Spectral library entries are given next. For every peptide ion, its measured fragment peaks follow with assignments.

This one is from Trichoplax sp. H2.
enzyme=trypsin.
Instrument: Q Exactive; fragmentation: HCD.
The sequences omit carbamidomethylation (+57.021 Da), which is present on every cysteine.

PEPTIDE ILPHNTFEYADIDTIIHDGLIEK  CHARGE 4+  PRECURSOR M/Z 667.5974
183.148;5,185.127;8,187.070;5 internal AD
187.143;9 internal TI-CO,199.180;100 a2+,199.197;5
201.122;40 internal DI-CO,207.112;15,215.138;14 internal TI
217.080;5 internal DT,227.174;36 b2+,229.117;15 internal DI
235.119;47 internal PH,240.133;13,244.164;14
258.144;28 y2-H2O+,265.117;9,276.155;20 y2+
277.117;5 internal FE,312.153;16 internal IDT-H2O,330.164;10 internal IDT
341.017;9,349.159;5 internal PHN,350.132;17 internal YAD
359.027;11,389.234;13 y3+,398.228;23
406.215;12 y7++,427.180;10,432.194;6
445.193;10 internal DIDT,450.206;13 internal PHNT,462.758;13 y8++
536.279;17,540.263;10,559.341;20 y5+
569.823;14 y10++,597.278;12 internal PHNTF,627.336;32 y11++
649.364;9,652.397;10,674.370;18 y6+
676.376;12 b6+,683.880;27 y12++,726.318;38 internal PHNTFE
741.396;22 y13++,741.893;23 y13++ isotope,746.246;5
776.910;19 y14++,785.707;5,808.409;5
811.425;57 y7+,814.404;13 y21+++,823.439;10 b7+
839.400;11,849.444;5 y15-H2O++,858.434;15 y15++
889.383;5,924.510;51 y8+,952.483;29 b8+
1037.593;12 y9+,1075.443;10,1138.636;14 y10+
1253.678;15 y11+
P(correct): 99%